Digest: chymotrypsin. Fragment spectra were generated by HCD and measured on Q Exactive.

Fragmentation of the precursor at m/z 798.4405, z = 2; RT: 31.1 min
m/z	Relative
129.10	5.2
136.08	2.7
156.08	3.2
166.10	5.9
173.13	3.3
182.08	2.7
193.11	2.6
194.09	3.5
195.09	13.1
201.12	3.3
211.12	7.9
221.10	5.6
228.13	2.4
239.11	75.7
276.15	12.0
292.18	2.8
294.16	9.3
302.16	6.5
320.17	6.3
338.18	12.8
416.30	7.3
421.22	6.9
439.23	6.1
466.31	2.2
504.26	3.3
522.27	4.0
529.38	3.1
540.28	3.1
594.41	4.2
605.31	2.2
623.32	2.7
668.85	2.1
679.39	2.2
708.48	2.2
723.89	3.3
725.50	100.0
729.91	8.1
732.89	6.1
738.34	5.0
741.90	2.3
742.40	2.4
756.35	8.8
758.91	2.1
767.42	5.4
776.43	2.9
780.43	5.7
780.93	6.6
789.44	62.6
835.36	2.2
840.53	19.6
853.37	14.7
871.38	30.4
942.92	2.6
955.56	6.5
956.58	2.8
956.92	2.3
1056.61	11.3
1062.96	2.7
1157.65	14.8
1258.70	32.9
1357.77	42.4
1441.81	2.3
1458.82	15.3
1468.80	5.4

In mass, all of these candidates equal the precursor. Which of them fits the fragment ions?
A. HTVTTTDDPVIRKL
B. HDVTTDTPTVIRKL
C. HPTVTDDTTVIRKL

Answer: A
Per candidate, the matched b and y ions number 20 for A, 6 for B and 6 for C.

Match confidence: confident
Ions assigned:
ion	m/z
y3+	416.30
y4+	529.38
y6+	725.50
y7+	840.53
y8+	955.56
y9+	1056.61
y10+	1157.65
y11+	1258.70
y12+	1357.77
y12++	679.39
y13+	1458.82
y13++	729.91
b2+	239.11
b3+	338.18
b4+	439.23
b5+	540.28
b7+	756.35
b8+	871.38
b12++	668.85
b13++	732.89
b2-H2O+	221.10
b3-H2O+	320.17
b4-H2O+	421.22
b5-H2O+	522.27
b6-H2O+	623.32
b7-H2O+	738.34
b8-H2O+	853.37
b13-H2O++	723.89
a2+	211.12
precursor-H2O++	789.44
internal TV-CO	173.13
internal TV	201.12
internal PVIR	466.31
internal PVIRK	594.41